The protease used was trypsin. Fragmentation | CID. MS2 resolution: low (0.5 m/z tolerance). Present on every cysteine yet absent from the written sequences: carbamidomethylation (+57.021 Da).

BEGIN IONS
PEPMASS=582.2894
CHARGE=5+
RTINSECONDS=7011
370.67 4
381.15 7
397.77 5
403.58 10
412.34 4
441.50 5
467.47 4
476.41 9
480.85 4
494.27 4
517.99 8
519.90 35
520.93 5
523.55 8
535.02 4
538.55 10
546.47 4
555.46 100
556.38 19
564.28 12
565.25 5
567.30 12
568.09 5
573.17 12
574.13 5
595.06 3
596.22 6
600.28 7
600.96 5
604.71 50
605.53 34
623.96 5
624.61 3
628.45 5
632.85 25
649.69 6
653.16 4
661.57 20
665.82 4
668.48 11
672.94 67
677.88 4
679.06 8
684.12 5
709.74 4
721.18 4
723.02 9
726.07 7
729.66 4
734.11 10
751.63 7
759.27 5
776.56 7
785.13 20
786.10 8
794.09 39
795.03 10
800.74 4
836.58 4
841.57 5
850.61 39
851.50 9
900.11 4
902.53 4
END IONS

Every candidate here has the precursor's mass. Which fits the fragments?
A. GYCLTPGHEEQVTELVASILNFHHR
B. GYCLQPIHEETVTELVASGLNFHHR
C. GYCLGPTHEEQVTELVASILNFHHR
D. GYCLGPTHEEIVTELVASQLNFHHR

D fits best. Ion matches (b and y): 6 for A, 5 for B, 6 for C and 22 for D.

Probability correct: 99%
Peak annotations: [(596.22, "y4"), (476.41, "y7(2+)"), (519.90, "y8(2+)"), (555.46, "y9(2+)"), (604.71, "y10(2+)"), (661.57, "y11(2+)"), (381.15, "b3"), (494.27, "b4"), (573.17, "b10(2+)"), (794.09, "b14(2+)"), (850.61, "b15(2+)"), (785.13, "b14-18(2+)")]